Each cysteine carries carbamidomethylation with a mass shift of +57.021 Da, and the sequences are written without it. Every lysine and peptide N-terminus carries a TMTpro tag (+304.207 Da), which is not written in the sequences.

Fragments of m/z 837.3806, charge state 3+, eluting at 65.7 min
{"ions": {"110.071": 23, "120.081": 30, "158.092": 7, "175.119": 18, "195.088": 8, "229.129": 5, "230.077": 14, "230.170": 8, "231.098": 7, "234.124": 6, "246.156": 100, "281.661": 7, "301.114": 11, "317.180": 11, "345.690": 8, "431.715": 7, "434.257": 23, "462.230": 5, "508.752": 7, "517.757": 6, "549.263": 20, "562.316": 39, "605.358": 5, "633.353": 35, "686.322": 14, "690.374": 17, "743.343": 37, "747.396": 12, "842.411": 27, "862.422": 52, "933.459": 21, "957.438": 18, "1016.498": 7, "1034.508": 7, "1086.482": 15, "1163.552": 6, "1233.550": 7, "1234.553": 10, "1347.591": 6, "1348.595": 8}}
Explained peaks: 175.119 -> y1+ +R; 246.156 -> y2+ +A; 462.230 -> y4+ +TD; 549.263 -> y5+ +S; 686.322 -> y6+ +H; 743.343 -> y7+ +G; 842.411 -> y8+ +V; 957.438 -> y9+ +D; 1086.482 -> y10+ +E; 1233.550 -> y11+ +F; 1347.591 -> y12+ +N; 434.257 -> b1+ +E; 562.316 -> b2+ +Q; 633.353 -> b3+ +A; 690.374 -> b4+ +G; 747.396 -> b5+ +G; 862.422 -> b6+ +D; 933.459 -> b7+ +A; 1034.508 -> b8+ +T; 1163.552 -> b9+ +E; 158.092 -> y1-NH3+; 229.129 -> y2-NH3+; 1016.498 -> b8-H2O+; 605.358 -> a3+; 195.088 -> int. GH; 230.077 -> int. GGD; 231.098 -> int. TE; 301.114 -> int. AGGD; 110.071 -> immonium H; 120.081 -> immonium F; 1234.553 -> y11+ M+1; 1348.595 -> y12+ M+1
Assignment: EQAGGDATENFEDVGHSTDAR
Posterior probability: 99%
Modified residues: only the fixed ones
Molecular formula: C96[13C]7H157N29[15N]2O42
Error: -3.1 ppm
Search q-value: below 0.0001
Measured neutral mass: 2509.120 Da
Order not fixed by the main ion series: T18-D19

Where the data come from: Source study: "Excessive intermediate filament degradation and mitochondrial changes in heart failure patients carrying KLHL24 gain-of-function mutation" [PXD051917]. In terms of species, the sample is from Homo sapiens. Proteolysis was carried out with trypsin. How were the spectra acquired? On Orbitrap Exploris 480, using HCD.